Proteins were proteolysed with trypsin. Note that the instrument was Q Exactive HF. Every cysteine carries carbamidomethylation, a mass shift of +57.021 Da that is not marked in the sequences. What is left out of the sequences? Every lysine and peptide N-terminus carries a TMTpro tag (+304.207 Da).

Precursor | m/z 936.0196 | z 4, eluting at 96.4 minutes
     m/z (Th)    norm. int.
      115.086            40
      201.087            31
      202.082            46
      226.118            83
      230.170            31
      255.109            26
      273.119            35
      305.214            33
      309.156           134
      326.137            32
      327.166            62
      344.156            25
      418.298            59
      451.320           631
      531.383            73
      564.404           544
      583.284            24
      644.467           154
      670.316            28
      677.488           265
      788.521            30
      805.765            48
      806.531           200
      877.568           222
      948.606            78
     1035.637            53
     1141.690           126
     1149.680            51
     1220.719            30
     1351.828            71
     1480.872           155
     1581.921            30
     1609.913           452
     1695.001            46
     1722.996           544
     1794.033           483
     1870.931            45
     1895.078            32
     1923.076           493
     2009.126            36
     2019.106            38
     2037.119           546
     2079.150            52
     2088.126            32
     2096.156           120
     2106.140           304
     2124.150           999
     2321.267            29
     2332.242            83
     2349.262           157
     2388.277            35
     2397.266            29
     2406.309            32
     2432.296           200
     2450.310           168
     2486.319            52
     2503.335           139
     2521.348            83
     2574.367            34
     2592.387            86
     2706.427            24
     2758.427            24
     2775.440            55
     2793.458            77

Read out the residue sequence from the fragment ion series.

The neutral mass is 3740.049 Da for the 4+ precursor at m/z 936.0196.

Reading the y ions from the C-terminus, with water plus a proton (19.018) as the start:
y1 451.320: +432.302 = K(+304.21)
y2 564.404: +113.084 = L/I
y3 677.488: +113.084 = L/I
y4 806.531: +129.043 = E
y5 877.568: +71.037 = A
y6 948.606: +71.038 = A
y7 1035.637: +87.031 = S
y8 1149.680: +114.043 = N
y9 1220.719: +71.039 = A
y? 2503.335: +1282.616 = residues not identified by this step
Difference between MH+ and the last y ion: 1237.72 = residues not identified by this step

The b ions, taken from the N-terminus, build up from a proton (1.007):
b1 418.298: +417.291 = L/I with the terminal +304.21
b2 531.383: +113.085 = L/I
b3 644.467: +113.084 = L/I
b? 1141.690: +497.223 = residues not identified by this step
b? 1351.828: +210.138 = maybe L/I + P; order not shown
b? 1480.872: +129.044 = E
b? 1609.913: +129.041 = E
b? 1722.996: +113.083 = L/I
b? 1794.033: +71.037 = A
b? 1923.076: +129.043 = E
b? 2037.119: +114.043 = N
b? 2124.150: +87.031 = S
b? 2349.262: +225.112 = maybe P + Q; order not shown
b? 2450.310: +101.048 = T
b? 2521.348: +71.038 = A
b? 2592.387: +71.039 = A
b? 2706.427: +114.040 = N
b? 2793.458: +87.031 = S

From b 1141.690, y 2503.335 and the neutral mass: 97.04 = P
From b 1351.828, y 2503.335 and the neutral mass: 113.10 = L/I

That gives LLL[497.223 Da]PLEELAENS[225.112 Da]TAANSAAELLK; these steps do not settle the rest. Each L may be isoleucine.

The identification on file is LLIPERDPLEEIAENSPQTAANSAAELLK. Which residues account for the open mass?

497.223 Da is PERD, whose residues add up to 497.223.
225.112 Da is PQ, whose residues add up to 225.111.
Its calculated mass is 3740.049 Da, and the precursor gives 3740.049.

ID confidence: high
Fragment assignments: 451.320 -> y1, 564.404 -> y2, 677.488 -> y3, 806.531 -> y4, 877.568 -> y5, 948.606 -> y6, 1035.637 -> y7, 1149.680 -> y8, 1220.719 -> y9, 2503.335 -> y21, 418.298 -> b1, 531.383 -> b2, 644.467 -> b3, 1141.690 -> b7, 1351.828 -> b9, 1480.872 -> b10, 1609.913 -> b11, 1722.996 -> b12, 1794.033 -> b13, 1923.076 -> b14, 2037.119 -> b15, 2124.150 -> b16, 2349.262 -> b18, 2450.310 -> b19, 2521.348 -> b20, 2592.387 -> b21, 2706.427 -> b22, 2793.458 -> b23, 788.521 -> y4-H2O, 2106.140 -> b16-H2O, 2332.242 -> b18-NH3, 2432.296 -> b19-H2O, 2574.367 -> b21-H2O, 2775.440 -> b23-H2O, 1581.921 -> a11, 1695.001 -> a12, 1895.078 -> a14, 2009.126 -> a15, 2096.156 -> a16, 2321.267 -> a18, 201.087 -> int(AE), 202.082 -> int(NS), 226.118 -> int(PQ), 255.109 -> int(ANS-H2O), 273.119 -> int(ANS), 309.156 -> int(PQT-H2O), 327.166 -> int(PQT), 344.156 -> int(AANS), 583.284 -> int(PQTAAN), 305.214 -> whole tag